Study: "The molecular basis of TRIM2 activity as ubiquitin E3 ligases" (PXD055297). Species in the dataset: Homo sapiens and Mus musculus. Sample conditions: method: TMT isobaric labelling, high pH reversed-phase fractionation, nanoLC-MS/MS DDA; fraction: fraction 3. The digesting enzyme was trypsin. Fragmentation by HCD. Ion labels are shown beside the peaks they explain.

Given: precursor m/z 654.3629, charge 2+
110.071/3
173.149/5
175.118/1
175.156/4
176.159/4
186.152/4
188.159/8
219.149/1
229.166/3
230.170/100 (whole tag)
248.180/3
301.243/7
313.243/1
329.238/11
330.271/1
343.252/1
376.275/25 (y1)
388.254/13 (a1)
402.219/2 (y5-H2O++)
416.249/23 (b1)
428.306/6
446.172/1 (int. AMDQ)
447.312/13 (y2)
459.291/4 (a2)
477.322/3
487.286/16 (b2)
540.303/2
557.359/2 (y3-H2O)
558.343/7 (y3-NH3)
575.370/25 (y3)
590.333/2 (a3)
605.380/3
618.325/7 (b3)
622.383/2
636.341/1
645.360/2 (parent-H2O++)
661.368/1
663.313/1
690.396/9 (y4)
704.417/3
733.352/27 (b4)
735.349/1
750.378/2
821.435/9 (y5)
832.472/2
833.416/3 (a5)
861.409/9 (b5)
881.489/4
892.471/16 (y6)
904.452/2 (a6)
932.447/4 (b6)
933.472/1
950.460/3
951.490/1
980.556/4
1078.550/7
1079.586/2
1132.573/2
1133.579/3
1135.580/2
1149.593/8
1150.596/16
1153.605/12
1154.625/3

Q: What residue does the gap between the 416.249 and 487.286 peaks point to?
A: The gap comes to 71.037. The residue that fits is alanine (A), residue mass 71.037.

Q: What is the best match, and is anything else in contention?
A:
- [TMT6plex]-WAMDQAK[TMT6plex]: very high
Probable co-eluting peptide: [TMT6plex]-VVFEQTK[TMT6plex], charge 2, m/z 654.90; its peaks: b2 = 428.306, y2 = 477.322, y3 = 605.380, b4 = 704.417, b5 = 832.472, y5 = 881.489, y6 = 980.556